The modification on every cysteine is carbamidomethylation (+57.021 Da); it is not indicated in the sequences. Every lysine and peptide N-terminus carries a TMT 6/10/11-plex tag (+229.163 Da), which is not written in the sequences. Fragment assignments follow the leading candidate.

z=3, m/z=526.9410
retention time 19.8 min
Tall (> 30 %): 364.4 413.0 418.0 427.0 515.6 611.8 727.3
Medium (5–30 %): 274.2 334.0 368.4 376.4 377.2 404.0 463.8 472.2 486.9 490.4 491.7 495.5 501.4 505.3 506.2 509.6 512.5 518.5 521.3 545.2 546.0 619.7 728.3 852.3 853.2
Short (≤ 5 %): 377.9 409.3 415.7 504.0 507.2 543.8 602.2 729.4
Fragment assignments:
- b6-H2O²⁺, 418.0
- y6, 727.3
- y6²⁺, 364.4
- b6²⁺, 427.0
- y6 M+1, 728.3
- b5²⁺, 377.2
- b6, 852.3
- b4²⁺, 334.0
- b6 M+1, 853.2
Assignment: HLGESVPDNPER (90%)
Elemental formula: C64[13C]4H108N19[15N]O23 | Cleavages seen: 3 of 11 | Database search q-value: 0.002 | Source protein: Butyrophilin subfamily 2 member A1 (BTN2A1, Q7KYR7) | Protein positions: 357-368 | Precursor neutral mass: 1577.801 Da | Stretches of unproven order: H1-E4, P7-R12

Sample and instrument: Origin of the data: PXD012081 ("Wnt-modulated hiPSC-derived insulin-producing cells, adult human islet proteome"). The origin of the sample is Homo sapiens. Sample details: run type: fraction series; material: hiPSC-derived pancreatic endocrine cells and adult pancreatic islets (mixed in TMT pool); extract: basic pH reversed-phase peptide fraction. The protein sample was treated with trypsin for digestion. The measurements used Orbitrap Fusion as the mass spectrometer and CID for fragmentation. Expect fragment mass errors of up to 0.5 m/z.